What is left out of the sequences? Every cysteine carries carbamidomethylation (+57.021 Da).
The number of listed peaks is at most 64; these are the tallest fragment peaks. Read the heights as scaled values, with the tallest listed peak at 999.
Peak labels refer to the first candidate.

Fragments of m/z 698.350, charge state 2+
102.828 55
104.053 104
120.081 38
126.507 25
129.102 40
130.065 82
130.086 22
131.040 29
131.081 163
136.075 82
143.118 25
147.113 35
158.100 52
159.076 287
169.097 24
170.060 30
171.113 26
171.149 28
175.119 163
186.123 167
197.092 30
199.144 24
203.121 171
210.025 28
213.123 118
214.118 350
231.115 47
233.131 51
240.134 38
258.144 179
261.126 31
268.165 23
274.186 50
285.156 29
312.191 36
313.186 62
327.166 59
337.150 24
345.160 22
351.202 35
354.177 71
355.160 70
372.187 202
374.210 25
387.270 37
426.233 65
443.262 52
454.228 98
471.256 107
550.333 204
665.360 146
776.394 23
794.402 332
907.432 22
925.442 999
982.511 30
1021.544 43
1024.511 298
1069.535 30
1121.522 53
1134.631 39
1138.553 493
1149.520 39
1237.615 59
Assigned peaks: 175.119 y1 +R, 274.186 y2 +V, 387.270 y3 +L, 550.333 y4 +Y, 665.360 y5 +D, 794.402 y6 +E, 925.442 y7 +M, 1024.511 y8 +V, 1138.553 y9 +N, 1237.615 y10 +V, 159.076 b2 +SA, 258.144 b3 +V, 372.187 b4 +N, 471.256 b5 +V, 776.394 y6-H2O, 907.432 y7-H2O, 1121.522 y9-NH3, 240.134 b3-H2O, 354.177 b4-H2O, 355.160 b4-NH3, 454.228 b5-NH3, 131.081 a2, 443.262 a5, 143.118 AV-CO internal, 171.113 AV internal, 186.123 VN-CO internal, 203.121 VM-CO internal, 214.118 VN internal, 231.115 VM internal, 285.156 AVN internal, 313.186 VNV internal, 345.160 NVM internal, 104.053 imm(M), 136.075 imm(Y)
Sequence: SAVNVMEDYLVR
ID confidence: 0.99
Other contenders: none in contention
Modified residues: none | Chemical formula: C60H98N16O20S | Calculated monoisotopic mass: 1394.6864 Da | Bonds covered: 10 of 11 | Neutral mass: 1394.685 Da | Residues the ladder does not order: S1-A2

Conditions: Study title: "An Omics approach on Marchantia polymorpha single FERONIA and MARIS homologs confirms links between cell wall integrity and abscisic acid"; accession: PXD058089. Organism: Marchantia polymorpha. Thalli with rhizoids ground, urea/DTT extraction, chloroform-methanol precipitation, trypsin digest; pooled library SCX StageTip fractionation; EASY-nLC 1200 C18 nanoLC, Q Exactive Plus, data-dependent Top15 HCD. Sample details: run type: fraction series; material: thallus with rhizoids; pooled conditions: Tak-1, Tak-2, Mpfer-1, Mpmri-1; extract: strong cation exchange fractionation; fraction: SCX fraction 7. The peptides result from digestion with trypsin. MS2 spectra: HCD, acquired on Q Exactive Plus.